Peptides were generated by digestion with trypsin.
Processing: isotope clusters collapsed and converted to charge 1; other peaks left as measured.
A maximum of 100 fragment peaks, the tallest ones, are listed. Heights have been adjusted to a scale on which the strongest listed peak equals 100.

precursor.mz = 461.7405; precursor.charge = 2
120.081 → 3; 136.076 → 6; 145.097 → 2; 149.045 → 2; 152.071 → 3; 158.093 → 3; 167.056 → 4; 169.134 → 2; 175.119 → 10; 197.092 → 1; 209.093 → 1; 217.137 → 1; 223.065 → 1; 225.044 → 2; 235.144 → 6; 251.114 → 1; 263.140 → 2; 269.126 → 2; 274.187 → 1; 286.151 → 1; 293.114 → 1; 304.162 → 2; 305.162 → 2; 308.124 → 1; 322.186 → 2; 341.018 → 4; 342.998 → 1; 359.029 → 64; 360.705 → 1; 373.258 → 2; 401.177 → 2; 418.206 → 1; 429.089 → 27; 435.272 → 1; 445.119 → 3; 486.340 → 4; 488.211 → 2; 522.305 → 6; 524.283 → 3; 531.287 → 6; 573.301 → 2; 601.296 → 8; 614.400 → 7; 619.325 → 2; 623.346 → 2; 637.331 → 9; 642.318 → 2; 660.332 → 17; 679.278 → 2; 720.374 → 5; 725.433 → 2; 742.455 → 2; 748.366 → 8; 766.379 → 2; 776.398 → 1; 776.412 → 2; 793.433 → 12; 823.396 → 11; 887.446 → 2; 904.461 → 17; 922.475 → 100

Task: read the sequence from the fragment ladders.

The precursor, m/z 461.7405 with charge state 2+, has neutral mass 921.466 Da.

Beginning at water plus a proton (19.018), read the y ions from the C-terminus:
y1 175.119: +156.101 = R
y2 322.186: +147.067 = F
y3 435.272: +113.086 = L/I
y4 522.305: +87.033 = S
y5 637.331: +115.026 = D
y6 793.433: +156.102 = R
Last y ion to MH+: 129.04 = E

b ladder (N-terminus first), start = proton (1.007):
b2 286.151: +285.144 = a gap, perhaps E + R, or V + W
b3 401.177: +115.026 = D
b4 488.211: +87.034 = S
b5 601.296: +113.085 = L/I
b6 748.366: +147.070 = F
From the last b ion to the whole peptide (MH+, less water): 156.10 = R

Spectrum assigned to ERDSLFR (calc. 921.467 Da). Telling L from I takes more than these masses.

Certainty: 99%
Marked peaks: 120.08 (F immonium); 158.09 (y1-17); 175.12 (y1); 269.13 (b2-17); 286.15 (b2); 305.16 (y2-17); 322.19 (y2); 401.18 (b3); 435.27 (y3); 488.21 (b4); 522.31 (y4); 573.30 (a5); 601.30 (b5); 619.33 (y5-18); 637.33 (y5); 720.37 (a6); 748.37 (b6); 793.43 (y6); 922.48 (precursor)